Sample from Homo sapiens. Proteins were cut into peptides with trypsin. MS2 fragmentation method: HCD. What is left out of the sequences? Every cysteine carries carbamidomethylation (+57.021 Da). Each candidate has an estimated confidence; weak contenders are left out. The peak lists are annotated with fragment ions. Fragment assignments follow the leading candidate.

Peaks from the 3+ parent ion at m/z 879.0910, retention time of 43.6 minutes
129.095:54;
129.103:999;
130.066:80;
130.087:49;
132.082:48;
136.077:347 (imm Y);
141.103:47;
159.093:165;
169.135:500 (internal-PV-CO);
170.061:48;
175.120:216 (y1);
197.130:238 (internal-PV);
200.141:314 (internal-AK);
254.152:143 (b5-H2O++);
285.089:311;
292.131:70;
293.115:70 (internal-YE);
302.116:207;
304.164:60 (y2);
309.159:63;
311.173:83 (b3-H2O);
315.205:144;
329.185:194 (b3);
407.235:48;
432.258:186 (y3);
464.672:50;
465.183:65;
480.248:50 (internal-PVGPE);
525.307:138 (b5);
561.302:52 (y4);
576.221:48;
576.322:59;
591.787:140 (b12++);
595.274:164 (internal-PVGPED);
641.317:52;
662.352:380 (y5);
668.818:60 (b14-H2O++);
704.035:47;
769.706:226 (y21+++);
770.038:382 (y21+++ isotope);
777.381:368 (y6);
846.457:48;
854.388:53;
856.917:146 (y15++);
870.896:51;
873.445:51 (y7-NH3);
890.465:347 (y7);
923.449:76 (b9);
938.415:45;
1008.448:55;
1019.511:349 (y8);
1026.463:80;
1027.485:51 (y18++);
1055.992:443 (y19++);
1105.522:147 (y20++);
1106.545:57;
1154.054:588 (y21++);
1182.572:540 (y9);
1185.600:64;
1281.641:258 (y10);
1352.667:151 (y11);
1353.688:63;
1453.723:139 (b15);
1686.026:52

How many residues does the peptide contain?
24 residues.

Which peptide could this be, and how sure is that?
(ac)-SAKPVGPEDMGATAVYELDTEKER (99%)